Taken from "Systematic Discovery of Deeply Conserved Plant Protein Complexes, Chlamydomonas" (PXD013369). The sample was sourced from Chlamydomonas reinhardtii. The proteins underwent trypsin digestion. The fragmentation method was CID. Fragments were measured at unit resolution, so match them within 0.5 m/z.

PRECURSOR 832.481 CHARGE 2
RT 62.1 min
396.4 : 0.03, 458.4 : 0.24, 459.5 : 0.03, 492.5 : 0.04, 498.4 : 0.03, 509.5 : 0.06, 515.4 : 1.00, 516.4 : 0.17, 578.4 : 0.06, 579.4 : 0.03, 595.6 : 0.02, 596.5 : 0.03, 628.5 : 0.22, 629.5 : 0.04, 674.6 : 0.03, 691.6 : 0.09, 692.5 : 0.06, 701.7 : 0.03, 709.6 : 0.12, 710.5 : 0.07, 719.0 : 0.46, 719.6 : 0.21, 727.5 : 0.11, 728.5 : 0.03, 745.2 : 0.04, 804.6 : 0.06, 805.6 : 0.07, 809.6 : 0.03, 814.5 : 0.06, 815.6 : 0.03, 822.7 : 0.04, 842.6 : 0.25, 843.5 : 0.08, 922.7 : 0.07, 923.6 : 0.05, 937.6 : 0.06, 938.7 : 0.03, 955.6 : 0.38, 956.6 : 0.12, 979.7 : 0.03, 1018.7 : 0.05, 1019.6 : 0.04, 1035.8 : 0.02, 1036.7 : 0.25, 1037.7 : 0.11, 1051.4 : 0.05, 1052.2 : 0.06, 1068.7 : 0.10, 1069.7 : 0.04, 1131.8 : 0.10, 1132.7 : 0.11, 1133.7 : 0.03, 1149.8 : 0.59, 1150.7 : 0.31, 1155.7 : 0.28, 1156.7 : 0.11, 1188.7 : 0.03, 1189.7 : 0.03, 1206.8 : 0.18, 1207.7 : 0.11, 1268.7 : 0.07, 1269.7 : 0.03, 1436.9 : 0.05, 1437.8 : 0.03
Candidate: LNPALSILDVLGPWR - 99%
Modified residues: none | Elemental formula: C78H126N20O20 | Bonds covered: 10 of 14 | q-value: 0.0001 | Source protein: VWFA domain-containing protein (CHLRE_09g401900v5, A0A2K3DCR6) | Species: Chlamydomonas reinhardtii | Precursor neutral mass: 1662.947 Da | Order taken from the database: L1-N2, P3-A4, P13-R15
Ions assigned: 396.4 -> b4+ | 458.4 -> y3+ | 459.5 -> y3+ M+1 | 492.5 -> b5-NH3+ | 498.4 -> y4-NH3+ | 509.5 -> b5+ | 515.4 -> y4+ | 516.4 -> y4+ M+1 | 596.5 -> b6+ | 628.5 -> y5+ | 629.5 -> y5+ M+1 | 691.6 -> b7-H2O+ | 709.6 -> b7+ | 719.0 -> y13++ | 727.5 -> y6+ | 728.5 -> y6+ M+1 | 804.6 -> b8-H2O+ | 805.6 -> b8-NH3+ | 822.7 -> b8+ | 842.6 -> y7+ | 843.5 -> y7+ M+1 | 955.6 -> y8+ | 956.6 -> y8+ M+1 | 1018.7 -> b10-H2O+ | 1036.7 -> b10+ | 1037.7 -> b10+ M+1 | 1068.7 -> y9+ | 1069.7 -> y9+ M+1 | 1131.8 -> b11-H2O+ | 1132.7 -> b11-NH3+ | 1133.7 -> b11-NH3+ M+1 | 1149.8 -> b11+ | 1150.7 -> b11+ M+1 | 1155.7 -> y10+ | 1156.7 -> y10+ M+1 | 1188.7 -> b12-H2O+ | 1206.8 -> b12+ | 1207.7 -> b12+ M+1 | 1268.7 -> y11+ | 1269.7 -> y11+ M+1 | 1436.9 -> y13+ | 1437.8 -> y13+ M+1